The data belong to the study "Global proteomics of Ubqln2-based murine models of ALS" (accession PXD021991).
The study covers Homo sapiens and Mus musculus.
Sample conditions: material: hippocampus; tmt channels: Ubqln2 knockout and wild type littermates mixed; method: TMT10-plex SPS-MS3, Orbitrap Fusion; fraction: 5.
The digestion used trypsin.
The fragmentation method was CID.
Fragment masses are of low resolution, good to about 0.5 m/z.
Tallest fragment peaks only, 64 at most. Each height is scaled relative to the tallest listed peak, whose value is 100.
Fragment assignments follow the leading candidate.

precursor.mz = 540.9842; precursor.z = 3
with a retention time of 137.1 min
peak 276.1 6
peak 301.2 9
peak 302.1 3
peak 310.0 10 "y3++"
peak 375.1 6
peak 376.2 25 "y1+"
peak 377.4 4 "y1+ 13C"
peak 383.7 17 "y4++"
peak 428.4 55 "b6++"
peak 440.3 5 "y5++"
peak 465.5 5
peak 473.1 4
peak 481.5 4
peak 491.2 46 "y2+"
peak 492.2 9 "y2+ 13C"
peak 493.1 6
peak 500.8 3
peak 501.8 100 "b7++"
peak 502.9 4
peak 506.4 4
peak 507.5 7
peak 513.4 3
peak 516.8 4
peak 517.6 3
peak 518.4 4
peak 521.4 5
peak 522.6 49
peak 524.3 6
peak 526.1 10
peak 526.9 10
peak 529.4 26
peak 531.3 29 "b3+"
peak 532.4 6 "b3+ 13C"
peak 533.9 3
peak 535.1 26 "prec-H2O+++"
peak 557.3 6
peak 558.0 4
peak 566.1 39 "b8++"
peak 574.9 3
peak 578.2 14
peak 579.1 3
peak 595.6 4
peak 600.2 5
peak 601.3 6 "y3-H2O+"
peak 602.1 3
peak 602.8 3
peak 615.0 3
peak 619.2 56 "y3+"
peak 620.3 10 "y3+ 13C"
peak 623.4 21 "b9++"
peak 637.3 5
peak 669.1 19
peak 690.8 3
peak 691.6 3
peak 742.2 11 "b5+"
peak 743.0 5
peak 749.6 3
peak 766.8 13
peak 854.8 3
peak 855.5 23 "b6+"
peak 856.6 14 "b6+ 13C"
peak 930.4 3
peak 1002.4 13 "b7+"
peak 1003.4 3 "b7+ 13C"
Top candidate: [TMT6plex]-TSLPNLFQDK[TMT6plex] - firm
Error: +1.2 ppm | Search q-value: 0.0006 | Residues whose order the peaks leave open: T1-L3, P4-N5